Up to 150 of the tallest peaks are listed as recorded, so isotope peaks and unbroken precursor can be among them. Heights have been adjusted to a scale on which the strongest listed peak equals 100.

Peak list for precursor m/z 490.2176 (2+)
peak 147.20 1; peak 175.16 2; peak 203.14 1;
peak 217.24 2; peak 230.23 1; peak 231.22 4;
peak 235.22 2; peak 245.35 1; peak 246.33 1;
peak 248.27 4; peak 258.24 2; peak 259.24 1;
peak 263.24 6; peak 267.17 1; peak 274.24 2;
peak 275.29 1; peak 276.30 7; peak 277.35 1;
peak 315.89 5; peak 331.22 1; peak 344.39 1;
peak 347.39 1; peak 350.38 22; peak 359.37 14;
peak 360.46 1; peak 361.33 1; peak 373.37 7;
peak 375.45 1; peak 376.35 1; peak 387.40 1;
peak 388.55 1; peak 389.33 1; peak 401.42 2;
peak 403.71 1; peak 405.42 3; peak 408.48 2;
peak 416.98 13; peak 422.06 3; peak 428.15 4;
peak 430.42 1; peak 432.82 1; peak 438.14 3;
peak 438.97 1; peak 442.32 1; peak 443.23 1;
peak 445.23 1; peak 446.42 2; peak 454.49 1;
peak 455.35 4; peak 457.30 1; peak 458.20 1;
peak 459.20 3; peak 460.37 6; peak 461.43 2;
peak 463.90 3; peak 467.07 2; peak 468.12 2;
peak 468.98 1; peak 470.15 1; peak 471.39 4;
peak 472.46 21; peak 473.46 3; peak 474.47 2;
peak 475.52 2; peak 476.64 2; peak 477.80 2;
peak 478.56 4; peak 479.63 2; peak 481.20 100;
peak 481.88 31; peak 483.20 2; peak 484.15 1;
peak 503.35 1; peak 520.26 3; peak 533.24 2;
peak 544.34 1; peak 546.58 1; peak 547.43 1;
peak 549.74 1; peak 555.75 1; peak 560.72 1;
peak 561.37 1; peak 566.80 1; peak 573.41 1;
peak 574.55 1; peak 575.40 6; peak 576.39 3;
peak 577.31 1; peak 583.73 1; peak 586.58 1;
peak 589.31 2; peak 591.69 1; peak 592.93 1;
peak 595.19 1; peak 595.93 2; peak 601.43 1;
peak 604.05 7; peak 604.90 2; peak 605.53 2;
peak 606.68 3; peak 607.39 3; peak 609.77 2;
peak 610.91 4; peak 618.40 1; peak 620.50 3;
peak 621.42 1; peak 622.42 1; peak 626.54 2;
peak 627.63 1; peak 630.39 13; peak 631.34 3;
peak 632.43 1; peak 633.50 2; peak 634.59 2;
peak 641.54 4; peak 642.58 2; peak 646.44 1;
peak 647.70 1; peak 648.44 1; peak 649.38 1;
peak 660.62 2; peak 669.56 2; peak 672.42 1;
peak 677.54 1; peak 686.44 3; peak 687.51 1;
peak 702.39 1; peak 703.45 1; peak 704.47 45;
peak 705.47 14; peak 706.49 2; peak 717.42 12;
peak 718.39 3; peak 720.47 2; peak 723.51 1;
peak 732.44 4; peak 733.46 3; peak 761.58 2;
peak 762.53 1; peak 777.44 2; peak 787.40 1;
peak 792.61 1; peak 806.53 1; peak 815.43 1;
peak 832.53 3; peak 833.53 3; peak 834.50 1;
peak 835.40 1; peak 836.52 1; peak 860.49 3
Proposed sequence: FDSPC[Carbamidomethyl]PTR (almost certain)
Modified residues: carbamidomethylation on C5
Formula: C41H62N12O14S
Monoisotopic mass: 978.4229 Da
Mass error: -2.3 ppm
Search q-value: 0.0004
Measured neutral mass: 978.421 Da
Interpreted peaks:
175.16: y1 +R
276.30: y2 +T
373.37: y3 +P
630.39: y5 +PC[Carbamidomethyl]
717.42: y6 +S
359.37: y6^2
832.53: y7 +D
416.98: y7^2
263.24: b2 +FD
607.39: b5 +SPC[Carbamidomethyl]
704.47: b6 +P
589.31: b5-H2O
686.44: b6-H2O
777.44: a7
350.38: b3 or y6-H2O^2
481.20: prec-H2O^2
631.34: y5 iso1
687.51: b6-H2O iso1
705.47: b6 iso1
718.39: y6 iso1

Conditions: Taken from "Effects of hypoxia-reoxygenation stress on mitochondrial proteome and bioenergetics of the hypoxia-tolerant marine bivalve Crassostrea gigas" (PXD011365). Origin (species): Magallana gigas. Sample conditions: material: gill mitochondria; extract: phosphoprotein-enriched mitochondrial proteins. The proteins had been digested by trypsin. MS2 resolution: low (0.5 m/z tolerance).